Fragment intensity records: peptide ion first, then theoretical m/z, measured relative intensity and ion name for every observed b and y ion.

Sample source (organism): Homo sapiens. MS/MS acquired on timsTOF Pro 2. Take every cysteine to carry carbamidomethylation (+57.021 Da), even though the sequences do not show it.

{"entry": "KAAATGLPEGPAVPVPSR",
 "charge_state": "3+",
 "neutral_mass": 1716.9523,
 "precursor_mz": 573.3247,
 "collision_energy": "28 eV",
 "peakList": [[262.151, 149, "y2"], [359.204, 281, "y3"], [420.235, 260, "b9²⁺"], [448.745, 203, "b10²⁺"], [497.272, 391, "b11²⁺"], [500.283, 160, "b6"], [553.304, 288, "y11²⁺"], [555.325, 999, "y5"], [613.367, 320, "b7"], [654.393, 252, "y6"], [725.430, 178, "y7"], [822.483, 210, "y8"], [839.462, 256, "b9"], [879.505, 121, "y9"], [896.484, 242, "b10"], [1008.547, 39, "y10"], [1064.573, 320, "b12"], [1163.642, 142, "b13"]]}

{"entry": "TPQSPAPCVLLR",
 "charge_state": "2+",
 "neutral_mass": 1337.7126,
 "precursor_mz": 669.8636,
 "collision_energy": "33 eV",
 "peakList": [[199.108, 45, "b2"], [327.166, 150, "b3"], [401.287, 241, "y3"], [414.198, 309, "b4"], [511.251, 173, "b5"], [582.288, 145, "b6"], [757.439, 259, "y6"], [828.476, 200, "y7"], [925.529, 999, "y8"], [938.440, 259, "b9"], [1012.561, 114, "y9"], [1140.619, 91, "y10"], [1164.608, 136, "b11"]]}

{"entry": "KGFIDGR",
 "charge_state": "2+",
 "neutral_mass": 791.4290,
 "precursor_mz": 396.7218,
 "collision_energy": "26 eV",
 "peakList": [[232.140, 209, "y2"], [333.192, 98, "b3"], [347.167, 171, "y3"], [446.276, 44, "b4"], [460.251, 74, "y4"], [561.303, 67, "b5"], [607.320, 187, "y5"], [664.341, 999, "y6"]]}